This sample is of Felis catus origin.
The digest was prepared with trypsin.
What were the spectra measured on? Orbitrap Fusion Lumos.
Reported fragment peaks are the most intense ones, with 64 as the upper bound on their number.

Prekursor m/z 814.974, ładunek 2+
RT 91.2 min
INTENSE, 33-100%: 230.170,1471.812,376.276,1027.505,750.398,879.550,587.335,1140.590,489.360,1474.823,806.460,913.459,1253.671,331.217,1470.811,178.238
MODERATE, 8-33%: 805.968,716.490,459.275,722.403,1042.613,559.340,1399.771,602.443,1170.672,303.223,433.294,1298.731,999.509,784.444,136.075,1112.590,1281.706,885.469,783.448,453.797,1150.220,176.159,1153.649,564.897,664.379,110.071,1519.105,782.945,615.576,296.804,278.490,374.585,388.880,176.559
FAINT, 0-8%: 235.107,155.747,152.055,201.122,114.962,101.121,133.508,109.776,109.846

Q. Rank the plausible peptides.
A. (+229.16)-TQQYYNILK(+229.16)
Reliability: very strong, 99%

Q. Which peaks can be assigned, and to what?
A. whole tag = 230.170; y1 = 376.276; b6 = 1027.505; b4 = 750.398; y5 = 879.550; b3 = 587.335; b7 = 1140.590; y2 = 489.360; precursor-NH3++ = 806.460; b5 = 913.459; b8 = 1253.671; b1 = 331.217; precursor-H2O++ = 805.968; y4 = 716.490; b2 = 459.275; a4 = 722.403; y6 = 1042.613; a3 = 559.340; y3 = 602.443; y7 = 1170.672; a1 = 303.223; y8 = 1298.731; a6 = 999.509; Y immonium = 136.075; a7 = 1112.590; y8-NH3 = 1281.706; a5 = 885.469; y7-NH3 = 1153.649

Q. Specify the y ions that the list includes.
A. y1, y2, y3, y4, y5, y6, y7 and y8.